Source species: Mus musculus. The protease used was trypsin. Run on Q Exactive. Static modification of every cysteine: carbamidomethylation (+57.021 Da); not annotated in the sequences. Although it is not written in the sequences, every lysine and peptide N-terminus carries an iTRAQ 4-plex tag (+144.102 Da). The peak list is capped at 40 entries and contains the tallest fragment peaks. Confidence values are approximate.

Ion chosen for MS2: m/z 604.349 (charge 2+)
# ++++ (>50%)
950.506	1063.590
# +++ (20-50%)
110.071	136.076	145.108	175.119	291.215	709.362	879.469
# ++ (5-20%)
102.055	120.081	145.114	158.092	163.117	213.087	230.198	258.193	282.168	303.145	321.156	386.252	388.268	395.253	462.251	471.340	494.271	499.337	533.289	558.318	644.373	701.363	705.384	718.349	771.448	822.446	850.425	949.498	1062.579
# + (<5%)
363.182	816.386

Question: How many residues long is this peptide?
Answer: Length: 10 residues.

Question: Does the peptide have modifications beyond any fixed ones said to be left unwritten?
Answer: No, none.

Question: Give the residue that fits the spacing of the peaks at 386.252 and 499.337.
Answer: Delta = 113.085; match: leucine or isoleucine (L/I) (residue mass 113.084).

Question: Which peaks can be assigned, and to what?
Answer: y1 +R 175.119, y4 +GVY 494.271, y6 +SQ 709.362, y7 +I 822.446, y8 +G 879.469, y9 +A 950.506, b1 +L 258.193, b3 +AG 386.252, b4 +I 499.337, b7 +SQG 771.448, y1-NH3 158.092, y2-NH3 321.156, a1 230.198, a4 471.340, immonium Y 136.076, tag ion 145.108

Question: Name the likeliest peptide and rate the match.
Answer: LAGISQGVYR (99%)

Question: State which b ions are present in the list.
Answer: b1, b3, b4 and b7.

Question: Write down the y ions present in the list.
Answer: y1, y4, y6, y7, y8 and y9.

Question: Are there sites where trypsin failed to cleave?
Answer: No missed cleavages.